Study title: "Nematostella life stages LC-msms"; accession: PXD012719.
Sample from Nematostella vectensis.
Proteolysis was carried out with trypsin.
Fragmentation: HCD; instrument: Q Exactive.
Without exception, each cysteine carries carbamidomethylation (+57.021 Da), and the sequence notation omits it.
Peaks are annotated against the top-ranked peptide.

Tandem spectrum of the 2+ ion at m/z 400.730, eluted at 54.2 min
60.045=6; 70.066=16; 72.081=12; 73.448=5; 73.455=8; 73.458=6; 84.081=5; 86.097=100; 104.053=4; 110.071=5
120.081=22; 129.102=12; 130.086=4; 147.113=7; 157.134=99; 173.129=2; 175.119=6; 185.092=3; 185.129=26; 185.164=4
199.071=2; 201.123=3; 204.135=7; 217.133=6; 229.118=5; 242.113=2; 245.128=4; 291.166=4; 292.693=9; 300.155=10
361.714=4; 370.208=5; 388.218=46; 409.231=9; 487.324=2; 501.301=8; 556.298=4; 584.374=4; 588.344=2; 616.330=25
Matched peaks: 147.11 = y1; 204.14 = y2; 291.17 = y3; 388.22 = y4; 501.30 = y5; 616.33 = y6; 185.13 = b2; 300.16 = b3; 129.10 = y1-H2O; 130.09 = y1-NH3; 370.21 = y4-H2O; 157.13 = a2; 185.09 = int PS; 201.12 = int LD-CO; 229.12 = int LD; 242.11 = int PSG; 60.05 = S immonium; 70.07 = P immonium; 84.08 = K-NH3 immonium; 86.10 = L/I immonium
Call: ALDLPSGK
Match confidence: 99%
Close rivals: -
Molecular formula: C35H61N9O12 | Calculated monoisotopic mass: 799.4440 Da | Explained intensity: 77% | Organism: Nematostella vectensis | Residues whose order the peaks leave open: A1-L2